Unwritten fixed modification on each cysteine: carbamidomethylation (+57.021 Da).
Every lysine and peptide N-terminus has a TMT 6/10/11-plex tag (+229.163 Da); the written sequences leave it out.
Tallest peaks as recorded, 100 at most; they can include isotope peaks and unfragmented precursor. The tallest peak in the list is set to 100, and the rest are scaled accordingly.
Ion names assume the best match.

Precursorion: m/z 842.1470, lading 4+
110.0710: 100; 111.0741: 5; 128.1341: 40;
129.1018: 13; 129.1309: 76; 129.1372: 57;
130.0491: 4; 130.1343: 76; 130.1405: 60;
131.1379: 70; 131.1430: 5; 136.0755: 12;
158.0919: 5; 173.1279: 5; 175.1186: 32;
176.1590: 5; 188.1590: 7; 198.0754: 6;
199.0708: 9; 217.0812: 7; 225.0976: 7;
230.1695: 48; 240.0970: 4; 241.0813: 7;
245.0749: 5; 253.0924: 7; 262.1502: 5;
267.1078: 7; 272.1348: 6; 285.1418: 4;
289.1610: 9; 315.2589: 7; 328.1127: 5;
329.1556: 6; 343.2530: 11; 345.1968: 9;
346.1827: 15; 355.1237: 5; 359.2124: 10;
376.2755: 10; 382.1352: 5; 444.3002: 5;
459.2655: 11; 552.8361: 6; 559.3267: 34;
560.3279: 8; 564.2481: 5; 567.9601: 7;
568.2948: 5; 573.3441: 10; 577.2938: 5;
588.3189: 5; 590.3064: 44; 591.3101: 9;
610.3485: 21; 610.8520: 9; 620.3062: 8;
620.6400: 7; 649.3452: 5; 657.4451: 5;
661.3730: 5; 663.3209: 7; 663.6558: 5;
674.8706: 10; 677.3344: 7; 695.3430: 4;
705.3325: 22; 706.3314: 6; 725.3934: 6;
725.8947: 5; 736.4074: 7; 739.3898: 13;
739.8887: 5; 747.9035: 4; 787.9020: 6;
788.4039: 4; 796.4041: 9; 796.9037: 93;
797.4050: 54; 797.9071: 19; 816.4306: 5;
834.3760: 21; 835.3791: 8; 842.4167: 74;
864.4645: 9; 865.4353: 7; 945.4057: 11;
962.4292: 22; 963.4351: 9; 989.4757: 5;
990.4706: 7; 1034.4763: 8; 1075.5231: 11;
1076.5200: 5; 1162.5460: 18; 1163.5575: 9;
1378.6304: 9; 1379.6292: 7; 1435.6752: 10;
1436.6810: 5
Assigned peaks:
110.0710 → imm. H
111.0741 → imm. H isotope
128.1341 → reporter
129.1309 → reporter
129.1372 → reporter
130.1343 → reporter
130.1405 → reporter
131.1379 → reporter
131.1430 → reporter
158.0919 → y1-NH3
175.1186 → y1
199.0708 → int TD-H2O
217.0812 → int TD
225.0976 → int N(+0.98)H-CO
230.1695 → intact tag
245.0749 → int DE
253.0924 → int N(+0.98)H
267.1078 → int HE
272.1348 → y2-NH3
289.1610 → y2
315.2589 → a1
329.1556 → y3-NH3
343.2530 → b1
346.1827 → y3
382.1352 → int EN(+0.98)H
444.3002 → b2
459.2655 → y4
552.8361 → b6²⁺
559.3267 → b3
560.3279 → b3 isotope
577.2938 → b11³⁺
590.3064 → y5
591.3101 → y5 isotope
610.3485 → b7²⁺
610.8520 → b7²⁺ isotope
620.3062 → b12³⁺
620.6400 → b12³⁺ isotope
661.3730 → int DTSK
663.3209 → b13³⁺
663.6558 → b13³⁺ isotope
674.8706 → b8²⁺
705.3325 → y6
706.3314 → y6 isotope
739.3898 → b9²⁺
739.8887 → b9²⁺ isotope
787.9020 → b10-H2O²⁺
788.4039 → b10-H2O²⁺ isotope
796.9037 → b10²⁺
797.4050 → b10²⁺ isotope
797.9071 → b10²⁺ 2nd isotope
834.3760 → y7
835.3791 → y7 isotope
865.4353 → b11²⁺
945.4057 → y8-NH3
962.4292 → y8
963.4351 → y8 isotope
1075.5231 → y9
1076.5200 → y9 isotope
1162.5460 → y10
1163.5575 → y10 isotope
1378.6304 → y12
1379.6292 → y12 isotope
Possible identities: {"LTDTSKDEEN(+0.98)HEESESLQEDMLGNR": "99%"}
Molecular formula: C131[13C]8H223N35[15N]2O57S | Calculated mass: 3364.5618 Da | Explained intensity: 79% | Cleavages seen: 21 of 24 | Protein match: Cell division cycle and apoptosis regulator protein 1 (CCAR1, Q8IX12)

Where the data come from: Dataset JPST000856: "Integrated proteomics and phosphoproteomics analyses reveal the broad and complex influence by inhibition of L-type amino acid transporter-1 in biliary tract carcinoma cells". The sample was obtained from Homo sapiens. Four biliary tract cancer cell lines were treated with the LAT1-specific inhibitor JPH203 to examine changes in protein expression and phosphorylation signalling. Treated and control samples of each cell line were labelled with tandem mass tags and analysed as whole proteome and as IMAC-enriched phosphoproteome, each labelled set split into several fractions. Proteins were digested with trypsin. The spectra were recorded on Q Exactive.